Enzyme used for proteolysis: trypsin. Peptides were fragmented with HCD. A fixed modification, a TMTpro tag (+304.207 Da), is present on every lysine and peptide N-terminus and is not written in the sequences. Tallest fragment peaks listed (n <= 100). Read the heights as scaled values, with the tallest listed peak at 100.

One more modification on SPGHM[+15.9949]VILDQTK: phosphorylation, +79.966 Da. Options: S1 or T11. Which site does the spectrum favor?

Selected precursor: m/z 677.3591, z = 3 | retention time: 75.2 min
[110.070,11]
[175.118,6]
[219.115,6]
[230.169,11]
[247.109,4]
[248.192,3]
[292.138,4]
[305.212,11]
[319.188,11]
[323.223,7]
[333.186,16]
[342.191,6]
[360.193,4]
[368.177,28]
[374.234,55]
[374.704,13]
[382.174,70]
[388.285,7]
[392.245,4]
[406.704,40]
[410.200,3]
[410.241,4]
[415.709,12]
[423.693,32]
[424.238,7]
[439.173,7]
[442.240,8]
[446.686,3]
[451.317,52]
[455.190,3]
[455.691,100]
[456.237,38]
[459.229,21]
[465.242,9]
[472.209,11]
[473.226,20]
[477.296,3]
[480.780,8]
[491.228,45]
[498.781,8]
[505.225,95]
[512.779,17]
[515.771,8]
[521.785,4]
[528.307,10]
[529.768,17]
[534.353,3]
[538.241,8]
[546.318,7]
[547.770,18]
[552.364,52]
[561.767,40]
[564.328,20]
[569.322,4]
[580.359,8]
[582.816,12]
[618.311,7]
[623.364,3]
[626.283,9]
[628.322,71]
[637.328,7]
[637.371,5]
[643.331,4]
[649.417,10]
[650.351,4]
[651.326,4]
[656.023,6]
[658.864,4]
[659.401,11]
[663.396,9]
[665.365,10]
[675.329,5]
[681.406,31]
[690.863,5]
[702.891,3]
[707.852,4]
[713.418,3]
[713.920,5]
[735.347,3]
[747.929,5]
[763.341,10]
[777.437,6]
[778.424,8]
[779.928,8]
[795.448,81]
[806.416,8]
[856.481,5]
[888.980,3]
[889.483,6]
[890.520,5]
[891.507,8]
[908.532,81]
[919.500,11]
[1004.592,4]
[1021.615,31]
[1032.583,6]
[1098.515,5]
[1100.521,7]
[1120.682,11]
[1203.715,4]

Judged by b5++ at 455.691, b6++ at 505.225 and y4 at 795.448, the fit is to S1 and not to T11. The site is S1: S[+79.9663]PGHM[+15.9949]VILDQTK.

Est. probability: 99%
Marked peaks:
110.070	H immonium
219.115	internal M[+15.9949]V-CO
247.109	internal M[+15.9949]V
292.138	internal PGH
305.212	whole tag
333.186	b4-H3PO4++
360.193	internal M[+15.9949]VI
382.174	b4++
406.704	b5-H3PO4++
439.173	internal PGHM[+15.9949]
446.686	b5-H2O++
451.317	y1
455.691	b5++
456.237	b6-H3PO4++
472.209	b1
505.225	b6++
512.779	b7-H3PO4++
528.307	b3-H3PO4
534.353	y2-H2O
538.241	internal PGHM[+15.9949]V
552.364	y2
561.767	b7++
569.322	b8-H3PO4++
618.311	b8++
626.283	b3
651.326	internal PGHM[+15.9949]VI
656.023	prec-CH4SO+++
663.396	y3-NH3
665.365	b4-H3PO4
690.863	b10-H3PO4++
702.891	y9++
735.347	a4
747.929	y11-CH4SO++
763.341	b4
777.437	y4-H2O
778.424	y4-NH3
779.928	y11++
795.448	y4
890.520	y5-H2O
891.507	y5-NH3
908.532	y5
1004.592	y6-NH3
1021.615	y6
1120.682	y7
1203.715	y8-CH4SO